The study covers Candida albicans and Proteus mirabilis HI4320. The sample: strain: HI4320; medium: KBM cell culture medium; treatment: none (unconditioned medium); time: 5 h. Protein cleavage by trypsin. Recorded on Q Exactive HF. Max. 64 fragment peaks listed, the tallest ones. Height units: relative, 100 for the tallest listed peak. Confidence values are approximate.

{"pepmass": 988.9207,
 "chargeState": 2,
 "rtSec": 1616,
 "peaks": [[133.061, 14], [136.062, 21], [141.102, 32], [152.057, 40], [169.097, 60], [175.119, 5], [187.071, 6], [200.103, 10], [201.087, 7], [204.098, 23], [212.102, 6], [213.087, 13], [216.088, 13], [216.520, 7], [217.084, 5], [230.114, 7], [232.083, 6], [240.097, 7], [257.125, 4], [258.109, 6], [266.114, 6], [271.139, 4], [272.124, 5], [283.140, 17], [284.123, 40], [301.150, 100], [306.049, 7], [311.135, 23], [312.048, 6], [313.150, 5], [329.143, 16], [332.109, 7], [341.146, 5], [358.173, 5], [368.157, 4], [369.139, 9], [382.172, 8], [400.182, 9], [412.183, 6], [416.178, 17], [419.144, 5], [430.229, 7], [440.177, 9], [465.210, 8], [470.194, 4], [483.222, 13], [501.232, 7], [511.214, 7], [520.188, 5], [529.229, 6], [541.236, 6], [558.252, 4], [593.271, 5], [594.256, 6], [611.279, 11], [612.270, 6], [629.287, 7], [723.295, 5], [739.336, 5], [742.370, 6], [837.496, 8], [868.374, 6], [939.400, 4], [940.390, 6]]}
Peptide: EAQATQQEAAETSSEDPAN 0.99
Monoisotopic mass: 1975.8243 Da
Precursor mass error: +1.3 ppm
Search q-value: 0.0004
From protein: Polyribonucleotide nucleotidyltransferase (pnp, B4F2C3)
Position in protein: 691-709
Organism: Proteus mirabilis
Neutral mass: 1975.827 Da
Order not fixed by the main ion series: E1-A2, Q7-E15
What each peak is: y1 133.061; internal PA-28 141.102; internal PA 169.097; y2-17 187.071; internal AQ 200.103; b2 201.087; y2 204.098; internal TQ-18 212.102; internal DP 213.087; internal SE 217.084; internal TQ 230.114; internal QE-18 240.097; internal QQ 257.125; internal QE 258.109; internal AQA 271.139; internal EAA 272.124; y3-18 283.140; y3-17 284.123; y3 301.150; b3-18 311.135; b3 329.143; internal SED 332.109; internal TQQ 358.173; b4-18 382.172; b4 400.182; y4 416.178; b5-18 483.222; b5 501.232; b6-18 611.279; b6 629.287; b7-18 739.336; b8-18 868.374